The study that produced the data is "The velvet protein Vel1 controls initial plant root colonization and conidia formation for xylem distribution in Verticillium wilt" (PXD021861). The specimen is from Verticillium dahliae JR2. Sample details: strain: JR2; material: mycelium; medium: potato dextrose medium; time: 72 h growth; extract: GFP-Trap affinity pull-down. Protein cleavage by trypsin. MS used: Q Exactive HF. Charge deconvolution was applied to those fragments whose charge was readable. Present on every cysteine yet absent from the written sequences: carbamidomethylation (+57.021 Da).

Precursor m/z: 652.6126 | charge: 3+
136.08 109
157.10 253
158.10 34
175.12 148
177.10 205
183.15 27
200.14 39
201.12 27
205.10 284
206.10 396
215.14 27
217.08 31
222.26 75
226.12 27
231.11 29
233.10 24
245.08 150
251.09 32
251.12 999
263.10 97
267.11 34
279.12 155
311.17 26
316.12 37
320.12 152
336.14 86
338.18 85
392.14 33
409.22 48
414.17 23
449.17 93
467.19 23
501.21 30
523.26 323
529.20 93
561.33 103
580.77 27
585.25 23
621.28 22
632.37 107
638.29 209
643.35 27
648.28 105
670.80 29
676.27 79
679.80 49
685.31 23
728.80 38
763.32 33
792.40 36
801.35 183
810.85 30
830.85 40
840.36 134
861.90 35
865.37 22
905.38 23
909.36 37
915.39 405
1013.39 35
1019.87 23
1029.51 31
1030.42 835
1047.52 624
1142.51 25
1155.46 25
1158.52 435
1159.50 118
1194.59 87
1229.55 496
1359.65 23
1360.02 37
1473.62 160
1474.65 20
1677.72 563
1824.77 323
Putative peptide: MFGFDEAKDNYDNAYR (confidence 0.99)
Molecular formula: C86H118N22O29S; Calculated monoisotopic mass: 1954.8156 Da; Precursor mass error: +0.2 ppm; Cleavages seen: 15 of 15; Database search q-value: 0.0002; Order not fixed by the main ion series: none
Peak assignments:
* 136.08 = immonium Y
* 175.12 = y1
* 200.14 = internal AK
* 217.08 = internal DE-CO
* 245.08 = internal DE
* 251.12 = a2
* 263.10 = internal FD
* 279.12 = b2
* 316.12 = internal DEA
* 320.12 = internal GFD
* 336.14 = b3
* 338.18 = y2
* 392.14 = internal FDE
* 409.22 = y3
* 449.17 = internal GFDE
* 467.19 = internal FGFD
* 523.26 = y4
* 638.29 = y5
* 670.80 = y11-H2O²⁺
* 679.80 = y11²⁺
* 728.80 = y12-NH3²⁺
* 801.35 = y6
* 810.85 = y13²⁺
* 830.85 = y14-NH3²⁺
* 915.39 = y7
* 1013.39 = y8-NH3
* 1030.42 = y8
* 1155.46 = b10
* 1158.52 = y9
* 1229.55 = y10
* 1473.62 = y12
* 1677.72 = y14
* 1824.77 = y15